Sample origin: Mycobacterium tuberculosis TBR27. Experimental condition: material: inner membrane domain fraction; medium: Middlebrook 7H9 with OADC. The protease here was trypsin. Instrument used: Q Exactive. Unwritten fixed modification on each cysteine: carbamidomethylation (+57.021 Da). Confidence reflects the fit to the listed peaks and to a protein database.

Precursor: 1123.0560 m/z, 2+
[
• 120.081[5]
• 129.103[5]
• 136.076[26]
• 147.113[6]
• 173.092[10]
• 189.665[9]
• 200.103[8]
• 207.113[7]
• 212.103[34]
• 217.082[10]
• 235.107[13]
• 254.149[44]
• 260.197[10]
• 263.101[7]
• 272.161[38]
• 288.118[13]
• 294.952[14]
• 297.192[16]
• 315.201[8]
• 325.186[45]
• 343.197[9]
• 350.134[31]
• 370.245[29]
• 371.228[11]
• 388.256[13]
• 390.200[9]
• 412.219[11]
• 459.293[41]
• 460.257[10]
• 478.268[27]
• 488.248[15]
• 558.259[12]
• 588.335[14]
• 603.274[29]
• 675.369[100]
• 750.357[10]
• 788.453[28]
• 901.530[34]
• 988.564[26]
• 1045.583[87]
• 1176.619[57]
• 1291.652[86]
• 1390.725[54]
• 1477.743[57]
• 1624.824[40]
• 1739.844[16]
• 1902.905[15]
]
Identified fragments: {"y1": 147.11, "y2": 260.20, "y3": 388.26, "y4": 459.29, "y5": 588.34, "y6": 675.37, "y7": 788.45, "y8": 901.53, "y9": 988.56, "y10": 1045.58, "y11": 1176.62, "y12": 1291.65, "y13": 1390.73, "y14": 1477.74, "y15": 1624.82, "y16": 1739.84, "y17": 1902.91, "b3": 272.16, "b4": 343.20, "y1-H2O": 129.10, "y3-H2O": 370.25, "y3-NH3": 371.23, "b3-H2O": 254.15, "b4-H2O": 325.19, "b5-H2O": 488.25, "b6-H2O": 603.27, "b7-H2O": 750.36, "a4": 315.20, "int(TA)": 173.09, "int(AQ)": 200.10, "int(AY-CO)": 207.11, "int(SE)": 217.08, "int(AY)": 235.11, "int(DF)": 263.10, "int(SEA)": 288.12, "int(AYD)": 350.13, "Imm-F": 120.08, "Imm-Y": 136.08}
Match: LGTAYDFSVDMGSLISEAQLK (confidence 99%)
Chemical formula: C99H157N23O34S
Calculated monoisotopic mass: 2244.0984 Da
Explained intensity: 88%
Cleavages seen: 18 of 20
Source protein: Putative succinate-semialdehyde dehydrogenase [NADP(+)] 2 (gabD2, P9WNX7)
Position in protein: 317-337
Taxon: Mycobacterium tuberculosis
Stretches of unproven order: L1-T3